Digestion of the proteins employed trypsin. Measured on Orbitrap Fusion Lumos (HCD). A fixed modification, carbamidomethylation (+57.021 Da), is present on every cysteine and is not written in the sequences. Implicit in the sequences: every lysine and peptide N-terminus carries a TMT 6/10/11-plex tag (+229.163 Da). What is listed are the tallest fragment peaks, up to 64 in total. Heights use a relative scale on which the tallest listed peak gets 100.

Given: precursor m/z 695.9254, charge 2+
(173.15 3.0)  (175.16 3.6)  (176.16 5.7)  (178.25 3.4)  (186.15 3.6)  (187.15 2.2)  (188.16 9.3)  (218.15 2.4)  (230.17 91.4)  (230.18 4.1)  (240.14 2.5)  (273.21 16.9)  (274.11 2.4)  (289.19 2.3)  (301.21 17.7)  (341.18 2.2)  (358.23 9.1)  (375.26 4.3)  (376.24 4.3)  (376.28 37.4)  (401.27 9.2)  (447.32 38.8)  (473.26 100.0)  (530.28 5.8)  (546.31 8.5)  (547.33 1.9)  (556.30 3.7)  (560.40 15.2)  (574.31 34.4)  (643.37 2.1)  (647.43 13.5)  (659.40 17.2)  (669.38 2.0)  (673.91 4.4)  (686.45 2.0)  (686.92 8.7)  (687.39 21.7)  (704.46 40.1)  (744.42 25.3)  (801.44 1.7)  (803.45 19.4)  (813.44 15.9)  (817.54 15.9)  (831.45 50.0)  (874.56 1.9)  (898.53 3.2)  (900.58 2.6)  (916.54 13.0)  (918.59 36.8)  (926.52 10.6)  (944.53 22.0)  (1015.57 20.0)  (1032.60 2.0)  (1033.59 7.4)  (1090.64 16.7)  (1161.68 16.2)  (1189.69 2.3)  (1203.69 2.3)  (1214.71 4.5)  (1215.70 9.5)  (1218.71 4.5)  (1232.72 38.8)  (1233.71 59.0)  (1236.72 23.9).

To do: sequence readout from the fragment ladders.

Precursor neutral mass is 1389.836 Da (m/z 695.9254, charge state 2+).

We read the y series from the C-terminus, starting from water plus a proton (19.018):
y1 376.28: +357.26 = K(+229.16)
y2 447.32: +71.04 = A
y3 560.40: +113.08 = L/I
y4 647.43: +87.03 = S
y5 704.46: +57.03 = G
y6 817.54: +113.08 = L/I
y7 918.59: +101.05 = T
y9 1090.64: +172.05 = possibly D + G (order not shown)
Interval from the last y ion to the full peptide (MH+): 300.20 = A with the terminal +229.16

For the b series, read from the N-terminus and start from a proton (1.007):
b1 301.21: +300.20 = A with the terminal +229.16
b2 358.23: +57.02 = G
b3 473.26: +115.03 = D
b4 574.31: +101.05 = T
b5 687.39: +113.08 = L/I
b6 744.42: +57.03 = G
b7 831.45: +87.03 = S
b8 944.53: +113.08 = L/I
b9 1015.57: +71.04 = A
What remains between the final b ion and the whole peptide (MH+, less water)? 357.26 = K(+229.16)

Record: peptide AGDTLGSIAK, matched; mass 1389.823 Da, calculated. The steps do not tell L from I, so the letters chosen there are not shown by the ladders.

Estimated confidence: secure, 99%
Assignments:
230.17 cleaved tag
273.21 a1
274.11 internal GDT
301.21 b1
358.23 b2
376.28 y1
447.32 y2
473.26 b3
546.31 a4
556.30 b4-H2O
560.40 y3
574.31 b4
647.43 y4
659.40 a5
669.38 b5-H2O
686.45 y5-H2O
686.92 precursor-H2O++
687.39 b5
704.46 y5
744.42 b6
803.45 a7
813.44 b7-H2O
817.54 y6
831.45 b7
900.58 y7-H2O
916.54 a8
918.59 y7
926.52 b8-H2O
944.53 b8
1015.57 b9
1090.64 y9